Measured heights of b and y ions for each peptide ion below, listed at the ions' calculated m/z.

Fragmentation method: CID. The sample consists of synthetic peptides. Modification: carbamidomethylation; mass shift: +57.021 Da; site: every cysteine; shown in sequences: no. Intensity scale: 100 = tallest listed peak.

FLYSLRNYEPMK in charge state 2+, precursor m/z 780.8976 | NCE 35
peak_mz = 261.1598; rel_int = 3; id = b2
peak_mz = 278.1533; rel_int = 4; id = y2
peak_mz = 375.2061; rel_int = 38; id = y3
peak_mz = 390.7238; rel_int = 1; id = b6++
peak_mz = 391.1811; rel_int = 2; id = y6++
peak_mz = 447.7452; rel_int = 2; id = b7++
peak_mz = 469.2317; rel_int = 2; id = y7++
peak_mz = 504.2487; rel_int = 4; id = y4
peak_mz = 511.2551; rel_int = 2; id = b4
peak_mz = 525.7737; rel_int = 2; id = y8++
peak_mz = 529.2769; rel_int = 4; id = b8++
peak_mz = 569.2897; rel_int = 3; id = y9++
peak_mz = 593.7982; rel_int = 1; id = b9++
peak_mz = 624.3392; rel_int = 3; id = b5
peak_mz = 642.3246; rel_int = 8; id = b10++
peak_mz = 650.8214; rel_int = 18; id = y10++
peak_mz = 667.3120; rel_int = 9; id = y5
peak_mz = 707.3634; rel_int = 7; id = y11++
peak_mz = 894.4832; rel_int = 3; id = b7
peak_mz = 937.4560; rel_int = 7; id = y7
peak_mz = 1050.5400; rel_int = 4; id = y8
peak_mz = 1057.5465; rel_int = 10; id = b8
peak_mz = 1137.5721; rel_int = 7; id = y9
peak_mz = 1186.5891; rel_int = 100; id = b9
peak_mz = 1283.6418; rel_int = 3; id = b10
peak_mz = 1300.6354; rel_int = 10; id = y10
peak_mz = 1413.7195; rel_int = 3; id = y11
peak_mz = 1414.6824; rel_int = 14; id = b11

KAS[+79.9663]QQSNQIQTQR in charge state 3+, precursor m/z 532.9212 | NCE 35
peak_mz = 175.1190; rel_int = 10; id = y1
peak_mz = 184.0725; rel_int = 1; id = b3++
peak_mz = 200.1394; rel_int = 14; id = b2
peak_mz = 202.6162; rel_int = 1; id = y3++
peak_mz = 248.1018; rel_int = 1; id = b4++
peak_mz = 266.6455; rel_int = 11; id = y4++
peak_mz = 303.1775; rel_int = 13; id = y2
peak_mz = 312.1311; rel_int = 2; id = b5++
peak_mz = 323.1876; rel_int = 21; id = y5++
peak_mz = 355.6471; rel_int = 3; id = b6++
peak_mz = 367.1377; rel_int = 1; id = b3
peak_mz = 387.2169; rel_int = 18; id = y6++
peak_mz = 404.2252; rel_int = 74; id = y3
peak_mz = 412.6685; rel_int = 10; id = b7++
peak_mz = 444.2383; rel_int = 15; id = y7++
peak_mz = 476.6978; rel_int = 100; id = b8++
peak_mz = 487.7543; rel_int = 10; id = y8++
peak_mz = 495.1963; rel_int = 87; id = b4
peak_mz = 551.7836; rel_int = 4; id = y9++
peak_mz = 597.2692; rel_int = 12; id = b10++
peak_mz = 615.8129; rel_int = 1; id = y10++
peak_mz = 623.2549; rel_int = 15; id = b5
peak_mz = 645.3679; rel_int = 70; id = y5
peak_mz = 647.7930; rel_int = 11; id = b11++
peak_mz = 699.3121; rel_int = 4; id = y11++
peak_mz = 710.2869; rel_int = 9; id = b6
peak_mz = 711.8223; rel_int = 7; id = b12++
peak_mz = 734.8306; rel_int = 1; id = y12++
peak_mz = 773.4265; rel_int = 14; id = y6
peak_mz = 824.3298; rel_int = 11; id = b7
peak_mz = 887.4694; rel_int = 3; id = y7
peak_mz = 952.3884; rel_int = 30; id = b8
peak_mz = 1065.4724; rel_int = 5; id = b9

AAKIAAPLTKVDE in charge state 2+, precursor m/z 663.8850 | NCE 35
peak_mz = 263.0874; rel_int = 4; id = y2
peak_mz = 271.1765; rel_int = 2; id = b3
peak_mz = 312.1974; rel_int = 2; id = b7++
peak_mz = 352.6949; rel_int = 2; id = y6++
peak_mz = 362.1558; rel_int = 3; id = y3
peak_mz = 384.2605; rel_int = 9; id = b4
peak_mz = 436.7398; rel_int = 1; id = y8++
peak_mz = 455.2976; rel_int = 16; id = b5
peak_mz = 472.2584; rel_int = 2; id = y9++
peak_mz = 483.3108; rel_int = 6; id = b10++
peak_mz = 490.2508; rel_int = 15; id = y4
peak_mz = 526.3348; rel_int = 49; id = b6
peak_mz = 528.8004; rel_int = 1; id = y10++
peak_mz = 532.8450; rel_int = 67; id = b11++
peak_mz = 590.3585; rel_int = 100; id = b12++
peak_mz = 591.2985; rel_int = 57; id = y5
peak_mz = 592.8479; rel_int = 2; id = y11++
peak_mz = 623.3875; rel_int = 7; id = b7
peak_mz = 628.3665; rel_int = 13; id = y12++
peak_mz = 704.3825; rel_int = 3; id = y6
peak_mz = 736.4716; rel_int = 13; id = b8
peak_mz = 801.4352; rel_int = 73; id = y7
peak_mz = 837.5193; rel_int = 28; id = b9
peak_mz = 872.4724; rel_int = 40; id = y8
peak_mz = 943.5095; rel_int = 41; id = y9
peak_mz = 965.6143; rel_int = 17; id = b10
peak_mz = 1064.6826; rel_int = 4; id = b11
peak_mz = 1179.7096; rel_int = 4; id = b12